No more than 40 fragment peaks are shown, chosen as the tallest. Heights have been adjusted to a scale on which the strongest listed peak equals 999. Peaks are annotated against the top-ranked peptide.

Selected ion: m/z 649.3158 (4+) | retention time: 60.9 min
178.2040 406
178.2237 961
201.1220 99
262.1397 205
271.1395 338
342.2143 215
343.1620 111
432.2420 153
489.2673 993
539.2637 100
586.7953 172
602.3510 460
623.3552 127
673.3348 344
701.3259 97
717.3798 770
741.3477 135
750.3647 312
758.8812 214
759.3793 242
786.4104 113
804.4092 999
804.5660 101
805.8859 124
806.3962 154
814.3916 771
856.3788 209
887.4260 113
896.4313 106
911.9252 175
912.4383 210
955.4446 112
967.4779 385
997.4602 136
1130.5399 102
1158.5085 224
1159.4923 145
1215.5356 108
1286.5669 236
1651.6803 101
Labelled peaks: 262.1397 (y2) | 342.2143 (b2) | 343.1620 (internal-DIGG) | 432.2420 (y4) | 489.2673 (y5) | 539.2637 (y10-H2O++) | 586.7953 (b9++) | 602.3510 (y6) | 673.3348 (b5) | 717.3798 (y7) | 750.3647 (b12++) | 804.4092 (y8) | 805.8859 (b13-NH3++) | 814.3916 (b13++) | 887.4260 (b7) | 911.9252 (y16++) | 967.4779 (y9)
Proposed peptides: {"VK[GG]AMEVDERPTEQYSDIGGLDK": "confident, 99%"}
Mods: a diglycine remnant of ubiquitin on K2
Elemental formula: C109H176N30O41S
Bonds covered: 13 of 21
Source protein: 26S proteasome regulatory subunit 6A (PSMC3, P17980)
Location: 172-193
Measured neutral mass: 2593.234 Da
Order not fixed by the main ion series: V1-K2, A3-E5, E8-R9, P10-E12, G19-L20, D21-K22

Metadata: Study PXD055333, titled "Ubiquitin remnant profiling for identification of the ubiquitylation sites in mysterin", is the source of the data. Sample origin: Homo sapiens. The sample: strain: HEK293T; material: cells; genotype: mysterin ATPase mutant (K2426A/K2775A) overexpression; extract: K-ε-GG ubiquitin remnant peptide enrichment. The protein sample was treated with trypsin for digestion. Run on Orbitrap Fusion Lumos, fragmented with HCD.